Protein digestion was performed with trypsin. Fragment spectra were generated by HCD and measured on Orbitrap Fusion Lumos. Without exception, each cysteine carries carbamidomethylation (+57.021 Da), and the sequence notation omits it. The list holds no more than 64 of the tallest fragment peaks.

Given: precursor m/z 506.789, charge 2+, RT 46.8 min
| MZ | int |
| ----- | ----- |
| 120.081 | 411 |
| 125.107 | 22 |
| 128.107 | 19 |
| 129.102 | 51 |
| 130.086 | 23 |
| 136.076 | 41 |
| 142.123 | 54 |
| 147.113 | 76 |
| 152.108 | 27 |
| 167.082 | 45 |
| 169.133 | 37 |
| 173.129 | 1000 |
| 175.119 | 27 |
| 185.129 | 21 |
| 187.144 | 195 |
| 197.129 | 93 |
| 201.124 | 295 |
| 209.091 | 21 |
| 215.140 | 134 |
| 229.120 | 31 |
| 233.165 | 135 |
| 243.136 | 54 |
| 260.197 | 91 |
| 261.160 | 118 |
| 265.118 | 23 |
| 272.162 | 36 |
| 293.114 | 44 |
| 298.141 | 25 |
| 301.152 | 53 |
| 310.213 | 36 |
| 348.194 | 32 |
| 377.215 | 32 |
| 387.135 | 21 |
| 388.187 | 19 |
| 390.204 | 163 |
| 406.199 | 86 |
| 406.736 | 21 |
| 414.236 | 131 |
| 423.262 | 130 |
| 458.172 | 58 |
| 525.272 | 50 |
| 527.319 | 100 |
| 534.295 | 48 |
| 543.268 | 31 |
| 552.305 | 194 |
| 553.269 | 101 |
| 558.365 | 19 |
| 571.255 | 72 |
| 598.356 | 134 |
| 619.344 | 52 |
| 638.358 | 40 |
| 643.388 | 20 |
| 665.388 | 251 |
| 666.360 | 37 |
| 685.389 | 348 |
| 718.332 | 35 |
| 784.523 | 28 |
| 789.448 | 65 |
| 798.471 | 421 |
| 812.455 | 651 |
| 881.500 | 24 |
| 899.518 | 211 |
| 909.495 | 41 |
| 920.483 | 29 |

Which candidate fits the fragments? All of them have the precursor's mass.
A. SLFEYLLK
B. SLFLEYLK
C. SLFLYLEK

Answer: B (SLFLEYLK).

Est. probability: 0.99
What each peak is: immonium F (120.081), y1-H2O+ (129.102), y1-NH3+ (130.086), immonium Y (136.076), y1+ (147.113), a2+ (173.129), b2+ (201.124), internal-LE-CO (215.140), internal-LF-CO (233.165), internal-LE (243.136), y2+ (260.197), internal-LF (261.160), internal-EY-CO (265.118), internal-EY (293.114), b3+ (348.194), internal-LEY-H2O (388.187), internal-FLE (390.204), internal-LEY (406.199), y6++ (406.736), y3+ (423.262), y4-H2O+ (534.295), y4+ (552.305), internal-FLEY (553.269), y5+ (665.388), y6+ (812.455)